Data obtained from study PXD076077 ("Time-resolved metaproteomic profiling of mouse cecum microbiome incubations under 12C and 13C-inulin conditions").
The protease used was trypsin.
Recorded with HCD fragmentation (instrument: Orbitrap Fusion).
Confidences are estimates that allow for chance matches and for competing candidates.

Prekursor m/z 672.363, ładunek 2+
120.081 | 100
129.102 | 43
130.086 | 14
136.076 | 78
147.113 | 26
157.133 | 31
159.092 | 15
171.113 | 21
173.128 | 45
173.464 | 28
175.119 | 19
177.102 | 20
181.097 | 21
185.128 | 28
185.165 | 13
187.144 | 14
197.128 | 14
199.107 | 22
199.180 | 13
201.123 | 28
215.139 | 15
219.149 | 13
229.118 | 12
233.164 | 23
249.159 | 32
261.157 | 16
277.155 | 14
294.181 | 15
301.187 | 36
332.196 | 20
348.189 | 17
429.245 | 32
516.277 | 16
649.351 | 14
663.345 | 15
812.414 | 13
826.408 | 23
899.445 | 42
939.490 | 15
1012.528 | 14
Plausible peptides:
1. IAFLSYSTLGSGK | 99%
PTMs: none; Molecular formula: C62H98N14O19; Theoretical neutral mass: 1342.7133 Da; Explained intensity: 44%; Bond coverage: 7 of 12; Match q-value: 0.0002
Peak identities:
mz,ion
147.11,y1
348.19,y4
649.35,y7
812.41,y8
899.45,y9
1012.53,y10
185.13,b2
332.20,b3
129.10,y1-18
130.09,y1-17
157.13,a2
120.08,imm(F)
136.08,imm(Y)
Further peaks fit a co-eluting peptide: GFPTIYFSPANK (2+, m/z 671.35): y2 261.16, y4 429.25, b5 516.28, y6 663.35, b7 826.41, y8 939.49